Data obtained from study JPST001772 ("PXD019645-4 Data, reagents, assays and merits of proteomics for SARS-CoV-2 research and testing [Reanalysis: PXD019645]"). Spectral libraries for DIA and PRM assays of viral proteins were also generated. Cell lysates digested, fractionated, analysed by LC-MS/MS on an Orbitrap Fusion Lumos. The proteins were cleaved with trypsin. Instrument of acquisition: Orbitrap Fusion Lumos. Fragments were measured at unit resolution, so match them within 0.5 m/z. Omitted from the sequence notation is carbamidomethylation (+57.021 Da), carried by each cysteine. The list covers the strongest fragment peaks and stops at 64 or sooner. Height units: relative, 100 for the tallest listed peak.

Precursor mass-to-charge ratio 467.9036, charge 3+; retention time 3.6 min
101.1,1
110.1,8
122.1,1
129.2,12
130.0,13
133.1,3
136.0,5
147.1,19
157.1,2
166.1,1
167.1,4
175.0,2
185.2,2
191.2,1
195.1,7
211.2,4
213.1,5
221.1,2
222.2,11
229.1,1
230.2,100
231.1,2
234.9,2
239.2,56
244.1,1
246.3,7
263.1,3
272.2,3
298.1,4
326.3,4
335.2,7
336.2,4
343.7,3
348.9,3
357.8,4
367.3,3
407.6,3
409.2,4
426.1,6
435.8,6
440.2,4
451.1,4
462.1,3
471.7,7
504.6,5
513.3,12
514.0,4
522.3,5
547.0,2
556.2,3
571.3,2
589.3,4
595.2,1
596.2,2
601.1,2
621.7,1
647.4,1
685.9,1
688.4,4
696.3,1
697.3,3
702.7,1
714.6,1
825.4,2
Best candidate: KCHQCVETIVK, high
Modified residues: only the fixed ones
Elemental formula: C58H100N18O18S2
Calculated monoisotopic mass: 1400.6904 Da
Precursor mass error: -1.0 ppm
Bond coverage: 7 of 10
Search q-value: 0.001
Residues whose order the peaks leave open: K1-H3, Q4-C5
Fragment matches: b5+++ 239.2, y1 147.1, y1-NH3 130.0, y1-H2O 129.2, b8-H2O++ 513.3, imm H 110.1, b7++ 471.7, y2 246.3, b3 426.1, b8++ 522.3, y6 688.4, y5 589.3, b5++ 357.8